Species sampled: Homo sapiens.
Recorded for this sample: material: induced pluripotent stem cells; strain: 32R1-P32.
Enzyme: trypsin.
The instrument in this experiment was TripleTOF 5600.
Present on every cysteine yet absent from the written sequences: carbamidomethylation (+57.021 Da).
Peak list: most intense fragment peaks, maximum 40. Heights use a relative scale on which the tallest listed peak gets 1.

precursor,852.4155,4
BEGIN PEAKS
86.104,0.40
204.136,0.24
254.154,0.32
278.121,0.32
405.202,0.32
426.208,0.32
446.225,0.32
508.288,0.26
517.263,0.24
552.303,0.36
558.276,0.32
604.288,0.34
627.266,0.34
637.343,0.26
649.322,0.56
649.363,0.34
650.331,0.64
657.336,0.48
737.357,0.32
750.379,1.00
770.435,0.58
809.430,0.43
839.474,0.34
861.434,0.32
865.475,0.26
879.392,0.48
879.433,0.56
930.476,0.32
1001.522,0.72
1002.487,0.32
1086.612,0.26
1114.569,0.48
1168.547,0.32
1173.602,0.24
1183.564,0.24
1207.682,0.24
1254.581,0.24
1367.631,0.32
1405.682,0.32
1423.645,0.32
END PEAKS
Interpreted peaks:
| m/z | ion |
|---|---|
| 204.136 | y2 |
| 649.322 | y6 |
| 750.379 | y7 |
| 879.433 | y8 |
| 1423.645 | y14 |
| 558.276 | b4 |
| 770.435 | b6 |
| 930.476 | b7 |
| 1001.522 | b8 |
| 1114.569 | b9 |
Peptide matches: {"RLCQVLCALGNQLCALLGADSDVETPSNFGK": "90%"}
Chemical formula: C143H236N42O48S3
Mass error: -4.4 ppm
Explained intensity: 34%
Cleavages seen: 10 of 30
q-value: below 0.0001
Species: Homo sapiens
Neutral mass: 3405.633 Da